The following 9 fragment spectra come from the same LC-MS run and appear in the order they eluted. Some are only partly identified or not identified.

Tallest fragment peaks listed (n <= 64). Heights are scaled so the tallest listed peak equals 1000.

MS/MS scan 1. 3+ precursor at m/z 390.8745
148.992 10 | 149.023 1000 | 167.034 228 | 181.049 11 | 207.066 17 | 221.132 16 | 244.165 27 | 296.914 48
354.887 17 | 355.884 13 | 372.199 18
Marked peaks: 244.165 y2 +PK; 372.199 b3 +NRT
Candidates, best first:
1. NRTPIETDPK	doubtful, 35%
2. none of these	leaning, 65%

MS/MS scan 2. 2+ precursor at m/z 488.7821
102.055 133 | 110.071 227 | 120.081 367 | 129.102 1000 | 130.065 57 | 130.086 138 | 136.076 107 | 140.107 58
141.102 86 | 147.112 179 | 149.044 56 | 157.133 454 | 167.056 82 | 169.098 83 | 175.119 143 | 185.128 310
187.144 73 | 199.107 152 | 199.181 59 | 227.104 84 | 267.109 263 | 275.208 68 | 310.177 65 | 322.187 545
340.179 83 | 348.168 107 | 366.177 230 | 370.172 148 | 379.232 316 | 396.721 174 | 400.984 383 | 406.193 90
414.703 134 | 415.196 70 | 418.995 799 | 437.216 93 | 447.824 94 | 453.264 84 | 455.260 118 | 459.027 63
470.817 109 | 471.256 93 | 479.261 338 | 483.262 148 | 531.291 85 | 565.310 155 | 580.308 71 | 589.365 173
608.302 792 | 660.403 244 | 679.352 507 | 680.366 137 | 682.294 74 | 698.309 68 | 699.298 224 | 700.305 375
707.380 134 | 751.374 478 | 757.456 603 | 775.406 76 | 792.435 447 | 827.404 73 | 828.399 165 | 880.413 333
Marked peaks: 175.119 y1 +R; 322.187 y2 +F; 437.216 y3 +D; 565.310 y4 +K; 679.352 y5 +N; 340.179 y5 2+; 792.435 y6 +L; 396.721 y6 2+; 453.264 y7 2+ +L; 185.128 b2 +AL; 775.406 y6-NH3; 157.133 a2; 471.256 LNKD internal; 120.081 immonium F
Candidates, best first:
1. ALLNKDFR	confident, 98%
Precursor error: -0.5 ppm

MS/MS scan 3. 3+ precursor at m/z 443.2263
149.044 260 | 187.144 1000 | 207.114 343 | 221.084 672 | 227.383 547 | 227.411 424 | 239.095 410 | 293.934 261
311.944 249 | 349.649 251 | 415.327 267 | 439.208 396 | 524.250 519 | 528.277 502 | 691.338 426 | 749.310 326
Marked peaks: 524.250 y4; 528.277 b4; 691.338 b5 +Y
Candidates, best first:
1. LREEYIEGYR	fairly confident, 90%
Precursor error: +0.2 ppm

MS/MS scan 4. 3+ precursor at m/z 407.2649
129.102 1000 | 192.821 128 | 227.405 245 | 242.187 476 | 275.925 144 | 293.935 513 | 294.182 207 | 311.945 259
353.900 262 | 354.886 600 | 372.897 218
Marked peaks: no ion series assigned
Candidates, best first: unidentified

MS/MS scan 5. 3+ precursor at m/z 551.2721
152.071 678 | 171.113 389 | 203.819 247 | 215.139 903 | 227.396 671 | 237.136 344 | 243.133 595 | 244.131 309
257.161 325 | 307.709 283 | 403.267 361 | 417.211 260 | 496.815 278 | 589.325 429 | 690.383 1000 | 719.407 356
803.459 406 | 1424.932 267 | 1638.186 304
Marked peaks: no ion series assigned
Candidates, best first: not identified

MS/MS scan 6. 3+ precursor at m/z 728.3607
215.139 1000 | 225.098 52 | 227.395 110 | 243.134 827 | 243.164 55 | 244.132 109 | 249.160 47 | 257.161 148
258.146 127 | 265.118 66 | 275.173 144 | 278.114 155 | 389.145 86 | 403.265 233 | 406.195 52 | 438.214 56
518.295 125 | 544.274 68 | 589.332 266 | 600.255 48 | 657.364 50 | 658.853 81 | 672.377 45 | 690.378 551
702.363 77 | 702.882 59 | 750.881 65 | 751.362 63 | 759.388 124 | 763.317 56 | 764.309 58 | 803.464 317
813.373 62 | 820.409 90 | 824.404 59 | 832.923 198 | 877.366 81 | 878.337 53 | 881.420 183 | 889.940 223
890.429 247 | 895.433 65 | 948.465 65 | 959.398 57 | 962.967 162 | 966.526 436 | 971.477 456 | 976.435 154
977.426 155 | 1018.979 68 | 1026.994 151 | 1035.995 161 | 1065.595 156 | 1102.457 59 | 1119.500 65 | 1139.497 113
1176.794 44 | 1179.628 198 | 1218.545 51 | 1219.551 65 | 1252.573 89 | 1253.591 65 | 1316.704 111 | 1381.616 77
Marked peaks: no ion series assigned
Candidates, best first: no reliable match

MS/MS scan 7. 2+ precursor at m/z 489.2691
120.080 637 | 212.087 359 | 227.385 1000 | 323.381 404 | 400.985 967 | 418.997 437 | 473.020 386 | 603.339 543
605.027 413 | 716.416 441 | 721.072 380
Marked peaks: 603.339 y5; 716.416 y6 +I; 120.080 immonium F
Candidates, best first:
1. NFIEEVVK	leaning, 75%
2. none of these	doubtful, 25%

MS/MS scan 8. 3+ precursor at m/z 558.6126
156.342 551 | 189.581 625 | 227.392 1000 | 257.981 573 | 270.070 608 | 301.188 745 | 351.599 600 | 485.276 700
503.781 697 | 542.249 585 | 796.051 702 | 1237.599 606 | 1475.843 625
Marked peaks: 301.188 y3 +PGK; 485.276 y5 +PS; 542.249 b5
Candidates, best first:
1. INAENPAFNFAPSPGK	tentative, 60%
2. none of these	tentative, 40%

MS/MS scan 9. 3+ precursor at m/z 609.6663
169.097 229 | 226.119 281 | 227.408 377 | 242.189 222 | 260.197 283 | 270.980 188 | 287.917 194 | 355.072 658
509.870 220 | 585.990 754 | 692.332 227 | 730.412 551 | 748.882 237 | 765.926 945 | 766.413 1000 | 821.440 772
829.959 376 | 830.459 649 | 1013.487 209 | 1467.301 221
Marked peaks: 260.197 y2 +LK; 730.412 y12 2+; 765.926 y13 2+ +A; 829.959 y14 2+ +Q; 585.990 y15 3+ +P; 169.097 b2 +AP; 242.189 y2-H2O; 821.440 y14-NH3 2+; 830.459 y14 2+ 13C
Candidates, best first:
1. APQALETLERDTELLK	fairly confident, 90%
Precursor error: -0.8 ppm

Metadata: Biological source: Streptococcus pneumoniae D39. Cells grown in C+Y to OD600 0.2, detergent lysis and sonication, GFP-Trap pull-down; on-bead miST digestion (deoxycholate, chloroacetamide, Trypsin/LysC), SCX desalting; LC-MS/MS on Orbitrap Exploris 480. Sample details: strain: D39; material: cell lysate; medium: C+Y medium; time: exponential phase (OD600 0.2); extract: GFP-Trap pull-down. Digested with trypsin. Tandem mass spectra were obtained on Orbitrap Exploris 480.